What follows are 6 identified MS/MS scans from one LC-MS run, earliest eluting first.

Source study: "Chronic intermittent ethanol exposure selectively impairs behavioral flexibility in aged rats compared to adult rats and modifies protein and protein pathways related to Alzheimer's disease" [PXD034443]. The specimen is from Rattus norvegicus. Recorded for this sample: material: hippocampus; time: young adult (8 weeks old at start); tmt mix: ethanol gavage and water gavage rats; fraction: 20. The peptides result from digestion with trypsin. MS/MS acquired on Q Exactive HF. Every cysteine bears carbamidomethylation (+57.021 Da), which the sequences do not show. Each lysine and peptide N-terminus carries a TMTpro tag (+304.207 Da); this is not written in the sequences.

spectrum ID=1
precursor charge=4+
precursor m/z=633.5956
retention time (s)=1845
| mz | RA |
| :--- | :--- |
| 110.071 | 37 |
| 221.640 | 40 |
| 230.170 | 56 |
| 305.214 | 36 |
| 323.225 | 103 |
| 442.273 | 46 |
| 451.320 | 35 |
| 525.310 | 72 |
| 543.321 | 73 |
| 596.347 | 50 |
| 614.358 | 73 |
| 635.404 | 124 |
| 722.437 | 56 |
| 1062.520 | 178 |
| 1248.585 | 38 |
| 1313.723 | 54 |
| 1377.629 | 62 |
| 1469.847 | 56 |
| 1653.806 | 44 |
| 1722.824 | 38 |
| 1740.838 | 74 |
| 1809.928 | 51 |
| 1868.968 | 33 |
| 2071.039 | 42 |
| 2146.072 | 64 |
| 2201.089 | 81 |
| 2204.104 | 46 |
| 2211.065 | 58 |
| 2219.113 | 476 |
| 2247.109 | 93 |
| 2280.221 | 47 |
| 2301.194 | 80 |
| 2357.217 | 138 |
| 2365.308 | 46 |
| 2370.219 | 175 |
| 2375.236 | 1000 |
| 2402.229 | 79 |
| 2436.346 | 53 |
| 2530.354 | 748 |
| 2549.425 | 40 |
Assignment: RPMEEDGEEKSPSK, 90%
Theoretical neutral mass: 2530.3519 Da; Backbone bonds with an ion: 7 of 13; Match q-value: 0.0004; From protein: Interleukin enhancer-binding factor 3 (Ilf3, Q9JIL3); Residues whose order the peaks leave open: P2-D6, G7-E8, P12-S13
Ion assignments: [(305.214, "cleaved tag"), (451.320, "y_1"), (635.404, "y_3"), (722.437, "y_4"), (1062.520, "b_6"), (1248.585, "b_8"), (1377.629, "b_9"), (1469.847, "y_8"), (1809.928, "b_10"), (2071.039, "y_13")]

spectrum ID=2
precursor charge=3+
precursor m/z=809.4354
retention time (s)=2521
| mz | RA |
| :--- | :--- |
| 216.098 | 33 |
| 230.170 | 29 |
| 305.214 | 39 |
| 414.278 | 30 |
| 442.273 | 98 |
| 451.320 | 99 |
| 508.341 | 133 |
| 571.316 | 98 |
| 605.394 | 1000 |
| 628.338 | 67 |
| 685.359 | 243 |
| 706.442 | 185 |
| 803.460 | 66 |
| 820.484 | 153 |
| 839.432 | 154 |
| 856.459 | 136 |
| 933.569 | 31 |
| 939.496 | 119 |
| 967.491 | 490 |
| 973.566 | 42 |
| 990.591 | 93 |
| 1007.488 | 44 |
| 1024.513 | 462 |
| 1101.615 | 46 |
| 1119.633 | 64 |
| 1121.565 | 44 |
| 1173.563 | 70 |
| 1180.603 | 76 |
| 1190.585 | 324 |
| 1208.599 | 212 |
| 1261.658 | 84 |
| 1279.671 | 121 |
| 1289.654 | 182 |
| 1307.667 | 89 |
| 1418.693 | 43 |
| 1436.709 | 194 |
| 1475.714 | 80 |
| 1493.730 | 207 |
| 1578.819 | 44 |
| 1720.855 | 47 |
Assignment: HEGGPGQGPSVEGLNTPGK, 99%
Theoretical neutral mass: 2425.2847 Da; Backbone bonds with an ion: 17 of 18; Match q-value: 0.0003; Residues whose order the peaks leave open: P5-G6
Ion assignments: [(216.098, "NT internal"), (305.214, "cleaved tag"), (414.278, "a_1"), (442.273, "b_1"), (451.320, "y_1"), (508.341, "y_2"), (571.316, "b_2"), (605.394, "y_3"), (628.338, "b_3"), (685.359, "b_4"), (706.442, "y_4"), (803.460, "y_5-NH3"), (820.484, "y_5"), (839.432, "b_6"), (933.569, "y_6"), (939.496, "a_7"), (967.491, "b_7"), (973.566, "y_7-NH3"), (990.591, "y_7"), (1007.488, "b_8-NH3"), (1024.513, "b_8"), (1101.615, "y_8-H2O"), (1119.633, "y_8"), (1121.565, "b_9"), (1180.603, "a_10"), (1190.585, "b_10-H2O"), (1208.599, "b_10"), (1279.671, "a_11"), (1289.654, "b_11-H2O"), (1307.667, "b_11"), (1418.693, "b_12-H2O"), (1436.709, "b_12"), (1475.714, "b_13-H2O"), (1493.730, "b_13"), (1720.855, "b_15")]

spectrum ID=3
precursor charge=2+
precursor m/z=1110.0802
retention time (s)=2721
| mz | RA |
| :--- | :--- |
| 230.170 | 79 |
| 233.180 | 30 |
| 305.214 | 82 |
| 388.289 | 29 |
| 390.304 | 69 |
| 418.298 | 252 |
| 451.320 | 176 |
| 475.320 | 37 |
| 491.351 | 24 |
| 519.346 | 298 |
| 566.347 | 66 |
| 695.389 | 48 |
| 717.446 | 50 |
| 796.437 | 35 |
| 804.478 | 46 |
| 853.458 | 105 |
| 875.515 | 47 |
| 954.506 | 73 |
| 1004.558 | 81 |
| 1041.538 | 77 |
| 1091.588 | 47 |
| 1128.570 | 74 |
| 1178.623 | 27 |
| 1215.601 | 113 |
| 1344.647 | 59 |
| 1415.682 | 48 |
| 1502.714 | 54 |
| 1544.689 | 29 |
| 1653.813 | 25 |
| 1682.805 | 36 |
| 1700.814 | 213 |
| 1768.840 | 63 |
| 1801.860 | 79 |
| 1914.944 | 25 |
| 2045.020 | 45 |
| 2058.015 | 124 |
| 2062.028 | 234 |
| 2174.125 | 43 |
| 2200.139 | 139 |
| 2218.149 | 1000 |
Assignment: LTPTSAESSSTGTEDK, 99%
Theoretical neutral mass: 2218.1462 Da; Backbone bonds with an ion: 14 of 15; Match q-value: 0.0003; From protein: Sequestosome-1 (Sqstm1, O08623); Residues whose order the peaks leave open: P3-T4
Ion assignments: [(305.214, "cleaved tag"), (390.304, "a_1"), (418.298, "b_1"), (451.320, "y_1"), (491.351, "a_2"), (519.346, "b_2"), (566.347, "y_2"), (695.389, "y_3"), (717.446, "b_4"), (796.437, "y_4"), (804.478, "b_5"), (853.458, "y_5"), (875.515, "b_6"), (954.506, "y_6"), (1004.558, "b_7"), (1041.538, "y_7"), (1091.588, "b_8"), (1128.570, "y_8"), (1178.623, "b_9"), (1215.601, "y_9"), (1344.647, "y_10"), (1415.682, "y_11"), (1502.714, "y_12"), (1653.813, "b_14"), (1682.805, "y_14-H2O"), (1700.814, "y_14"), (1768.840, "b_15"), (1801.860, "y_15")]

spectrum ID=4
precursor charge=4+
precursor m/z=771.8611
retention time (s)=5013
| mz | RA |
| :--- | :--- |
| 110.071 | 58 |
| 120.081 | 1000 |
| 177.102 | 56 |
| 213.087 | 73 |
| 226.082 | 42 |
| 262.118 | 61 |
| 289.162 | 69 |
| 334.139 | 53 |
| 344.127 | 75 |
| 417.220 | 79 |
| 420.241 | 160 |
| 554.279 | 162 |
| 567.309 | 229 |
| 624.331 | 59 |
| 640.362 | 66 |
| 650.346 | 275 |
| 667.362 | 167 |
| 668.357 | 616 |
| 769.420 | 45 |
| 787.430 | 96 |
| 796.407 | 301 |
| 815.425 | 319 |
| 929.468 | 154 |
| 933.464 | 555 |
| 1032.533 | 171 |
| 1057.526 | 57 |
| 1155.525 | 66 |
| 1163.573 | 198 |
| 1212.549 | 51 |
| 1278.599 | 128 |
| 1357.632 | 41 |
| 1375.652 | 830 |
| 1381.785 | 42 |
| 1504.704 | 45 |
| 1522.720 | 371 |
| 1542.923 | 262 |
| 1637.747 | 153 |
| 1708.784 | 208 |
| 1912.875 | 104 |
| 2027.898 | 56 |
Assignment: DFTFNQDGFADFPDMVHELHQGGR, 99%
Theoretical neutral mass: 3083.4157 Da; Backbone bonds with an ion: 20 of 23; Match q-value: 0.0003; From protein: Lysosomal alpha-glucosidase (Gaa, Q6P7A9); Residues whose order the peaks leave open: G8-F9, G22-R24
Ion assignments: [(110.071, "imm H"), (120.081, "imm F"), (213.087, "PD internal"), (262.118, "FN internal"), (289.162, "y_3"), (334.139, "FAD internal"), (344.127, "PDM internal"), (417.220, "y_4"), (420.241, "b_1"), (554.279, "y_5"), (567.309, "b_2"), (640.362, "a_3"), (650.346, "b_3-H2O"), (667.362, "y_6"), (668.357, "b_3"), (787.430, "a_4"), (796.407, "y_7"), (815.425, "b_4"), (929.468, "b_5"), (933.464, "y_8"), (1032.533, "y_9"), (1057.526, "b_6"), (1155.525, "b_7-NH3"), (1163.573, "y_10"), (1212.549, "b_8-NH3"), (1278.599, "y_11"), (1357.632, "y_12-H2O"), (1375.652, "y_12"), (1504.704, "y_13-H2O"), (1522.720, "y_13"), (1637.747, "y_14"), (1708.784, "y_15"), (1912.875, "y_17"), (2027.898, "y_18")]

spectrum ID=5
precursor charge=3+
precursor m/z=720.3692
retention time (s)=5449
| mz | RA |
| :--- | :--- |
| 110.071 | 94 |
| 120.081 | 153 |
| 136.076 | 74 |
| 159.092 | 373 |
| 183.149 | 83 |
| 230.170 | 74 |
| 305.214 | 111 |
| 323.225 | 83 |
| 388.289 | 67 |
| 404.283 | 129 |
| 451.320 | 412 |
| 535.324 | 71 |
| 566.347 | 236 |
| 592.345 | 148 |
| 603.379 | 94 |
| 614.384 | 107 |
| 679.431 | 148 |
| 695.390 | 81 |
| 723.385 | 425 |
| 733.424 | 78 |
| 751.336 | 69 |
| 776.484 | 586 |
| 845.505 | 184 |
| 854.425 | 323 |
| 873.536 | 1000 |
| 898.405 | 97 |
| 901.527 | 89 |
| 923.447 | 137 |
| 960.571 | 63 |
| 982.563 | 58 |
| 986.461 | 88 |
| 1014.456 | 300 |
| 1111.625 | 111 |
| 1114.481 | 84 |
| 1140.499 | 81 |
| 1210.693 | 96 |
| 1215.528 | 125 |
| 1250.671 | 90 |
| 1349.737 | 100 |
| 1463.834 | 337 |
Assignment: QVAELVTSEFFEQGDR, 85%; else VQAELVTSEFFEQGDR, 5%
Theoretical neutral mass: 2158.0867 Da; Backbone bonds with an ion: 6 of 15; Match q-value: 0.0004; From protein: Dual 3',5'-cyclic-AMP and -GMP phosphodiesterase 11A (Pde11a, Q8VID6); Residues whose order the peaks leave open: Q1-A3, E4-L5, S8-E9, F11-R16
Ion assignments, assuming the first: [(120.081, "imm F"), (305.214, "cleaved tag"), (603.379, "b_3"), (751.336, "y_6"), (845.505, "b_5"), (898.405, "y_7"), (1114.481, "y_9"), (1215.528, "y_10")]

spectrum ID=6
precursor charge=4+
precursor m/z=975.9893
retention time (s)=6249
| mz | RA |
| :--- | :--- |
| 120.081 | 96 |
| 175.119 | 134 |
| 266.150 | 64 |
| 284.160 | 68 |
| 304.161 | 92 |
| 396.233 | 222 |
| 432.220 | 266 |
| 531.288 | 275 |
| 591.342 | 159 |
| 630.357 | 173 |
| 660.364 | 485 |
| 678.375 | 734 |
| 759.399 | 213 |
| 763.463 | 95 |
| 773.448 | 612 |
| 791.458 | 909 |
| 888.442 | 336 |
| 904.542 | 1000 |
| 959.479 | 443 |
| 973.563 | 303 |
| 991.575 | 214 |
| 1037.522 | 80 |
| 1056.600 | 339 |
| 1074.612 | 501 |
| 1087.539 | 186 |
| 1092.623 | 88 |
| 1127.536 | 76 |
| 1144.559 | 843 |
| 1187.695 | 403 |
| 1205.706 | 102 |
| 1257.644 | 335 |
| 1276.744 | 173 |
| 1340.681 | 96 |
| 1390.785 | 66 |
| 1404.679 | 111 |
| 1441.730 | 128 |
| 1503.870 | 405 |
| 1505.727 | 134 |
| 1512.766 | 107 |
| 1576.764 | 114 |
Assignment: ASGASILSTLANLEGEETFEATM(+15.99)LGQAEEVVQER, 99%
Theoretical neutral mass: 3899.9271 Da; Backbone bonds with an ion: 24 of 33; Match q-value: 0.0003; From protein: T-complex protein 1 subunit alpha (Tcp1, P28480); Residues whose order the peaks leave open: A1-A4, E14-E20
Ion assignments: [(120.081, "imm F"), (175.119, "y_1"), (266.150, "y_4(2+)"), (304.161, "y_2"), (432.220, "y_3"), (531.288, "y_4"), (591.342, "b_4"), (630.357, "y_5"), (660.364, "b_5-H2O"), (678.375, "b_5"), (759.399, "y_6"), (763.463, "a_6"), (773.448, "b_6-H2O"), (791.458, "b_6"), (888.442, "y_7"), (904.542, "b_7"), (959.479, "y_8"), (973.563, "b_8-H2O"), (991.575, "b_8"), (1074.612, "b_9-H2O"), (1087.539, "y_9"), (1092.623, "b_9"), (1127.536, "y_10-NH3"), (1144.559, "y_10"), (1187.695, "b_10-H2O"), (1205.706, "b_10"), (1257.644, "y_11"), (1276.744, "b_11"), (1340.681, "y_12-CH4SO"), (1390.785, "b_12"), (1404.679, "y_12"), (1441.730, "y_13-CH4SO"), (1503.870, "b_13"), (1505.727, "y_13"), (1512.766, "y_14-CH4SO"), (1576.764, "y_14")]